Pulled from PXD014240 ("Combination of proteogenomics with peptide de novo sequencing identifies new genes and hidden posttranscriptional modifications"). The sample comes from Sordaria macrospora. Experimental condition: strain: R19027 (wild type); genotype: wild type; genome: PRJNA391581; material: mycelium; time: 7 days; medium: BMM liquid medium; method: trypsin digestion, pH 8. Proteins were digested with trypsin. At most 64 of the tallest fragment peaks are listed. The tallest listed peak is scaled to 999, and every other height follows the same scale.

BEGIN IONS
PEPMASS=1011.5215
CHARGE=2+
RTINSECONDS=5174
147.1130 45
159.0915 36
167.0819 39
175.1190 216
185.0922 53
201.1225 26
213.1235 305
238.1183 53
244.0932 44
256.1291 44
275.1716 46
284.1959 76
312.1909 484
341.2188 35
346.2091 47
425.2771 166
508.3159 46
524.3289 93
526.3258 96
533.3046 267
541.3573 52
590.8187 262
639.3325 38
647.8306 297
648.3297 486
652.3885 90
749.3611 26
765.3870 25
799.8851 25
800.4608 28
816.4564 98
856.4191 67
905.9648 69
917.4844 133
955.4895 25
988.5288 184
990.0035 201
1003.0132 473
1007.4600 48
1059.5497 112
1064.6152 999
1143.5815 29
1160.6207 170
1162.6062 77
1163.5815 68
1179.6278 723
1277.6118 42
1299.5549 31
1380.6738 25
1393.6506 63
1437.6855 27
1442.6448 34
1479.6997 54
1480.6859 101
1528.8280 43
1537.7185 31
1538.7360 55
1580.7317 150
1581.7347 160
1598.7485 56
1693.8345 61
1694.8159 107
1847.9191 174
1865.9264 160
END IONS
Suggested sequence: (ac)-AVVITSDDDTFFGAPLRR
Confidence: almost certain, 99%
Modified residues: acetylation on the N-terminus; Monoisotopic mass: 2021.0218 Da; Mass error: +3.3 ppm; Explained intensity: 44%; Cleavages seen: 8 of 17; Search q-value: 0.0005; Protein: Nitrogen regulatory protein areA GATA-like domain-containing protein (SMACR_02779, A0A8S8ZZD2); Protein positions: 2-19; Measured neutral mass: 2021.028 Da; Stretches of unproven order: A1-V2, S6-D7, D9-A14, P15-R17
Annotated peaks: 1179.63 y10, 312.19 b3, 1003.01 precursor-17^2+, 213.12 b2, 647.83 y11^2+, 175.12 y1, 1847.92 b17, 425.28 b4, 1581.73 y14-17 13C, 1580.73 y14-17, 526.33 b5, 524.33 y4-17, 652.39 y6-17, 1162.61 y10-17, 284.20 a3, 1479.70 y13-17, 541.36 y4, 508.32 b5-18